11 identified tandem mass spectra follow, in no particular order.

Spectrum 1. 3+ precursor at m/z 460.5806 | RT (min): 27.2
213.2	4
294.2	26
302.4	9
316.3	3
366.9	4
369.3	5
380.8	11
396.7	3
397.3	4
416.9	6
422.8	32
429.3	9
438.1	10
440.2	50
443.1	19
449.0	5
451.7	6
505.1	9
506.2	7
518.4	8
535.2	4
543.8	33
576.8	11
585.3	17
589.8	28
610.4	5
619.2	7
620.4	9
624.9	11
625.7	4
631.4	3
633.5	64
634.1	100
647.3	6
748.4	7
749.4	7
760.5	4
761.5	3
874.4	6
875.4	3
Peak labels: 294.2 [y2 +FK], 620.4 [y5 +NPN[Deamidated]], 585.3 [y10^2+], 634.1 [y11^2+ +P], 518.4 [b5], 631.4 [b6 +L], 316.3 [b6^2+], 760.5 [b7 +E], 380.8 [b7^2+], 874.4 [b8 +N], 438.1 [b8^2+], 543.8 [b10^2+ +PN[Deamidated]], 624.9 [y11-H2O^2+], 422.8 [y11^3+ or y7-H2O^2+], 576.8 [y10-NH3^2+ or y10-H2O^2+], 875.4 [b8 isotope]
Top candidate: LPGHLLENPN[Deamidated]FK
Conf.: very likely
Alternatives: LPGHLLEN[Deamidated]PNFK [long shot]

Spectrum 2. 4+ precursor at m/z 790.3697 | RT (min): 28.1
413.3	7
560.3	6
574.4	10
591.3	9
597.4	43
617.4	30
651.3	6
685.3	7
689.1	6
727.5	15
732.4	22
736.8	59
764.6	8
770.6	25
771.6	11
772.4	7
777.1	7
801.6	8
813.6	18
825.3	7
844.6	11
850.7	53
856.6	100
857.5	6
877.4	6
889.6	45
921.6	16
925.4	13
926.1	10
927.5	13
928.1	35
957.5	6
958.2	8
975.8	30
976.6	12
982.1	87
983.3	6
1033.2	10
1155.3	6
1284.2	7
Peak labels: 413.3 [y7^2+], 597.4 [y11^2+], 877.4 [y16^2+], 925.4 [y17^2+ +P], 617.4 [y17^3+], 651.3 [y18^3+ +T], 1033.2 [y19^2+ +N], 689.1 [y19^3+], 727.5 [y20^3+ +D], 1155.3 [y21^2+ +E], 770.6 [y21^3+], 813.6 [y22^3+ +E], 1284.2 [y23^2+ +E], 856.6 [y23^3+], 889.6 [y24^3+ +V], 927.5 [y25^3+ +N], 982.1 [y26^3+ +Y], 591.3 [b5], 574.4 [b5-NH3], 975.8 [y18^2+ or y26-H2O^3+]
Top candidate: TLYNVEEEDNTPSTHFSPPSSPSMVVHR picked at isotope +1
Conf.: very likely
Alternatives: nothing close

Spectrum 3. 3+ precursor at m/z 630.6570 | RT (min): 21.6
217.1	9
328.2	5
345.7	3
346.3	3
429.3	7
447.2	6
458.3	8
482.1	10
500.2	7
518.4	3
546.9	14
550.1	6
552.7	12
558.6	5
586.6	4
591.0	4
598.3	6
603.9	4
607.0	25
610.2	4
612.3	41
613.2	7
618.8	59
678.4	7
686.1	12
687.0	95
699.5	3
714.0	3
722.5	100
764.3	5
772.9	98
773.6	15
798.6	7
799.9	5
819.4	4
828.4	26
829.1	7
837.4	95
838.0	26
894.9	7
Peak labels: 586.6 [y5], 699.5 [y6 +I], 798.6 [y7 +V], 607.0 [y11^2+], 687.0 [y12^2+ +C[Carbamidomethyl]], 722.5 [y13^2+ +A], 482.1 [y13^3+], 772.9 [y14^2+ +T], 837.4 [y15^2+ +E], 217.1 [b2 +TN[Deamidated]], 346.3 [b3 +E], 447.2 [b4 +T], 518.4 [b5 +A], 546.9 [b10^2+], 828.4 [y15-H2O^2+], 552.7 [y15-H2O^3+], 328.2 [b3-H2O], 500.2 [b5-H2O]
Top candidate: TN[Deamidated]ETAC[Carbamidomethyl]NQTAVIKPLTK
Conf.: near certain
Alternatives: nothing close

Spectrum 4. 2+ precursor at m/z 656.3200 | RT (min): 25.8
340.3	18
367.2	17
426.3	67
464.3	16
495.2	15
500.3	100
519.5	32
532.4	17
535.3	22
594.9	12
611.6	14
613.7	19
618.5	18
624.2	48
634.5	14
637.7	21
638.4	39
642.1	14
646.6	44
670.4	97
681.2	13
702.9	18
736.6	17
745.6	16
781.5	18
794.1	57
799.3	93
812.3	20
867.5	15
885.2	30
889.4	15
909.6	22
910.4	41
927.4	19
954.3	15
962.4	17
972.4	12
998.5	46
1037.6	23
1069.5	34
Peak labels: 340.3 [y3 +IAH], 500.3 [y4 +C[Carbamidomethyl]], 670.4 [y6 +GL], 799.3 [y7 +E], 927.4 [y8 +Q], 464.3 [y8^2+], 998.5 [y9 +A], 1069.5 [y10 +A], 535.3 [y10^2+], 812.3 [b8], 972.4 [b9 +C[Carbamidomethyl]], 910.4 [y8-NH3], 367.2 [b4-H2O], 495.2 [b5-H2O]
Top candidate: ELAAQEGLC[Carbamidomethyl]IAH
Conf.: near certain
Alternatives: nothing close

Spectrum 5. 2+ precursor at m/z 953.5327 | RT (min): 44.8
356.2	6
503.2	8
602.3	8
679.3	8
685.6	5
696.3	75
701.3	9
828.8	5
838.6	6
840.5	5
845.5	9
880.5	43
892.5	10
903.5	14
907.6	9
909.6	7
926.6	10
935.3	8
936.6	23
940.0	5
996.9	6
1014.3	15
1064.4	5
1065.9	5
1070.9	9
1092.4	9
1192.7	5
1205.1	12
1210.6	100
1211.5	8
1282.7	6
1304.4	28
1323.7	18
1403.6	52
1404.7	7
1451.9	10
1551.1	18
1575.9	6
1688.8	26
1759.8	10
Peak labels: 503.2 [y5], 602.3 [y6 +V], 701.3 [y7 +V], 1014.3 [y10 +AEI], 1210.6 [y12 +PV], 1323.7 [y13 +I], 1451.9 [y14 +Q], 1551.1 [y15 +V], 356.2 [b4], 696.3 [b7 +VQI], 892.5 [b9 +PV], 1092.4 [b11 +AE], 1304.4 [b13 +IV], 1403.6 [b14 +V], 1575.9 [b16 +GD], 1688.8 [b17 +I], 1759.8 [b18 +A], 1192.7 [y12-H2O], 679.3 [b7-NH3], 1064.4 [a11], 1211.5 [y12 isotope], 1404.7 [b14 isotope]
Top candidate: AGQVVQIPVAEIVVGDIAQ
Conf.: near certain
Alternatives: nothing close

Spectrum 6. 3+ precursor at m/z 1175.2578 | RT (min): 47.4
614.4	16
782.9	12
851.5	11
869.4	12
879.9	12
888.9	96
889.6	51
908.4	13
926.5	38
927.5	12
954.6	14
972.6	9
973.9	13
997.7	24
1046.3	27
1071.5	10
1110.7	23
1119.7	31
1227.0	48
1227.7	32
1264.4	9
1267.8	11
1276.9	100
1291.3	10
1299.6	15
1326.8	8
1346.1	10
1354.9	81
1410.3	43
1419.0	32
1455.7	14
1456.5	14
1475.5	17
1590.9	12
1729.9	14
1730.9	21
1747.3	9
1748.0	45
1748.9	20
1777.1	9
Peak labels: 614.4 [y6], 869.4 [y9 +PGT], 926.5 [y10 +G], 997.7 [y11 +A], 1110.7 [y12 +L], 1777.1 [y18], 888.9 [y18^2+], 973.9 [y20^2+ +GI], 1046.3 [y22^2+ +GS], 1119.7 [y23^2+ +F], 1227.0 [y25^2+ +TN], 1276.9 [y26^2+ +V], 1354.9 [y28^2+ +GV], 1419.0 [y29^2+ +Q], 1475.5 [y30^2+ +L], 972.6 [b9], 1071.5 [b10 +V], 1748.0 [b17], 1264.4 [b24^2+], 1299.6 [b25^2+ +A], 1455.7 [b29^2+], 908.4 [y10-H2O], 1267.8 [y26-H2O^2+], 954.6 [b9-H2O], 1729.9 [b17-H2O], 1730.9 [b17-NH3], 851.5 [y9-H2O or y26^3+], 927.5 [y10 isotope], 1748.9 [b17 isotope]
Top candidate: SLMDQLQGVVTNFGSGIPDFHAVLAGPGTPGN[Deamidated]GLR
Conf.: very likely
Alternatives: nothing close

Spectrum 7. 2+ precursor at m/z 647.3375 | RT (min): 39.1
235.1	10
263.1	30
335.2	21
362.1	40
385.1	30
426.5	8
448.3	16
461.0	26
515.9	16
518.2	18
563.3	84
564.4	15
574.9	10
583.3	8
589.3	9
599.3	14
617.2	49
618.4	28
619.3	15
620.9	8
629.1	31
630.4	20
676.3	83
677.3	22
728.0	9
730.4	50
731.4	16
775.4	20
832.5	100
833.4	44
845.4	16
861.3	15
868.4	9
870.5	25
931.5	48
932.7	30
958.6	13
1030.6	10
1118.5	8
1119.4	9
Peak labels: 335.2 [y2 +C[Carbamidomethyl]R], 448.3 [y3 +L], 563.3 [y4 +D], 676.3 [y5 +L], 775.4 [y6 +V], 832.5 [y7 +G], 931.5 [y8 +V], 1030.6 [y9 +V], 515.9 [y9^2+], 263.1 [b2 +DF], 362.1 [b3 +V], 518.2 [b5 +VG], 617.2 [b6 +V], 730.4 [b7 +L], 845.4 [b8 +D], 958.6 [b9 +L], 1118.5 [b10 +C[Carbamidomethyl]], 599.3 [b6-H2O], 235.1 [a2], 589.3 [y10^2+ or a6], 564.4 [y4 isotope], 677.3 [y5 isotope], 731.4 [b7 isotope], 833.4 [y7 isotope], 932.7 [y8 isotope]
Top candidate: DFVVGVLDLC[Carbamidomethyl]R picked at isotope +1
Conf.: near certain
Alternatives: nothing close

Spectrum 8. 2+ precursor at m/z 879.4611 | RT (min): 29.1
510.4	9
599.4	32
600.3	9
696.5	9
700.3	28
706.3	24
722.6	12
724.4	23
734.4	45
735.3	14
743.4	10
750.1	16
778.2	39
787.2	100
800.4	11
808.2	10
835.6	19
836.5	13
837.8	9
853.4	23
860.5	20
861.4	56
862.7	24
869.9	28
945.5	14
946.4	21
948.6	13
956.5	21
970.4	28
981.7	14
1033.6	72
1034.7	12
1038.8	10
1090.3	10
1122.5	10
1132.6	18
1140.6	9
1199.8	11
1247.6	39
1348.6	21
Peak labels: 599.4 [y5], 700.3 [y6 +T], 1033.6 [y9 +FVS], 1132.6 [y10 +V], 1247.6 [y11 +D], 1348.6 [y12 +T], 743.4 [y13^2+ +H], 510.4 [b5], 724.4 [b7 +DV], 970.4 [b9 +FV], 778.2 [y14-H2O^2+], 706.3 [b7-H2O], 853.4 [b8-H2O], 1140.6 [b11-H2O], 696.5 [a7], 734.4 [b14^2+ or y13-H2O^2+], 787.2 [y14^2+ or y7], 869.9 [p-H2O^2+], 600.3 [y5 isotope], 1034.7 [y9 isotope]
Top candidate: AISHTDVFVSTPVLDR picked at isotope +1
Conf.: near certain
Alternatives: nothing close

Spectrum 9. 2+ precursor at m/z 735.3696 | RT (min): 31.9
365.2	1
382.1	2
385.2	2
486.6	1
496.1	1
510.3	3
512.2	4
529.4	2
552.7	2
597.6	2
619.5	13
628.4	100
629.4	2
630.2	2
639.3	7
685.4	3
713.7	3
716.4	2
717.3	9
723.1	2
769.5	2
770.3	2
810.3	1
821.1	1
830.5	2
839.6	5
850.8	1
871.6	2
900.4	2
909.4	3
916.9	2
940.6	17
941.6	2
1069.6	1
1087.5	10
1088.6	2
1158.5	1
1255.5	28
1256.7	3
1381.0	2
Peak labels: 510.3 [y4], 639.3 [y5 +E], 839.6 [y7 +TV], 940.6 [y8 +T], 1087.5 [y9 +F], 1255.5 [y11 +PA], 628.4 [y11^2+], 685.4 [y12^2+ +N], 382.1 [b4], 630.2 [b6 +FT], 830.5 [b8 +TV], 619.5 [y11-H2O^2+], 512.2 [b5-NH3], 1256.7 [y11 isotope]
Top candidate: VNPAFTTVEESFK picked at isotope +1
Conf.: near certain
Alternatives: nothing close

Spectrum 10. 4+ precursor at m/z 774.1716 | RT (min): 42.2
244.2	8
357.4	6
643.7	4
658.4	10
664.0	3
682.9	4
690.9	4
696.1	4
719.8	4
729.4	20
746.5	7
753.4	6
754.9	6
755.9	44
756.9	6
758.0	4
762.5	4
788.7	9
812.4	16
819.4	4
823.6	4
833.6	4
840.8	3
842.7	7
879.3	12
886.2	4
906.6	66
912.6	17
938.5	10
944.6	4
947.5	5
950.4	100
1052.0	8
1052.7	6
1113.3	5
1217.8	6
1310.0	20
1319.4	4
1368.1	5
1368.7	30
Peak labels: 244.2 [y2 +PK], 357.4 [y3 +I], 658.4 [y6 +DSV], 729.4 [y7 +A], 842.7 [y8 +L], 1052.0 [b21^2+], 1217.8 [b24^2+ +FLA], 906.6 [y17-H2O^2+], 1310.0 [b26-H2O^2+], 938.5 [b19-H2O^2+ or b19-NH3^2+]
Top candidate: GPPVATTPPLPPHLSAEETPLFLADSVIPK picked at isotope +2
Conf.: very likely
Alternatives: nothing close

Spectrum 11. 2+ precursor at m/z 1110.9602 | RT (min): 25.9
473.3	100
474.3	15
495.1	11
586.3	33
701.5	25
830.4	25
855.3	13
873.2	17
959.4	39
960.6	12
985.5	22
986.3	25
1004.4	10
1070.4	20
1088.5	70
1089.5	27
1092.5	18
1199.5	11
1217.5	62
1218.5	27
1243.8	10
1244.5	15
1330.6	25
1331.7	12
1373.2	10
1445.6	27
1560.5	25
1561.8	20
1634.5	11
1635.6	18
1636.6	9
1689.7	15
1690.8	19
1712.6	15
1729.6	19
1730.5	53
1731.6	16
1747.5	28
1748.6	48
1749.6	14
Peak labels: 473.3 [y5], 586.3 [y6 +L], 701.5 [y7 +D], 830.4 [y8 +E], 959.4 [y9 +E], 1088.5 [y10 +E], 1217.5 [y11 +E], 1330.6 [y12 +L], 1445.6 [y13 +D], 1560.5 [y14 +D], 1689.7 [y15 +E], 960.6 [y17^2+ +TE], 1004.4 [b9], 1635.6 [b14], 1748.6 [b15 +L], 1070.4 [y10-H2O], 1199.5 [y11-H2O], 873.2 [b8-H2O], 986.3 [b9-H2O], 1244.5 [b11-H2O], 1730.5 [b15-H2O], 474.3 [y5 isotope], 1089.5 [y10 isotope], 1218.5 [y11 isotope], 1331.7 [y12 isotope], 1636.6 [b14 isotope], 1690.8 [y15 isotope], 1749.6 [b15 isotope]
Top candidate: EGN[Deamidated]TEEDDLEEEEDLPAASK
Conf.: very likely
Alternatives: nothing close

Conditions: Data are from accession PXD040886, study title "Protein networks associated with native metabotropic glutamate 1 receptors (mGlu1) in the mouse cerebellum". Organism: Mus musculus. Digestion was done with trypsin. The measurements used LTQ Orbitrap as the mass spectrometer and CID for fragmentation. Fragment masses are of low resolution, good to about 0.5 m/z.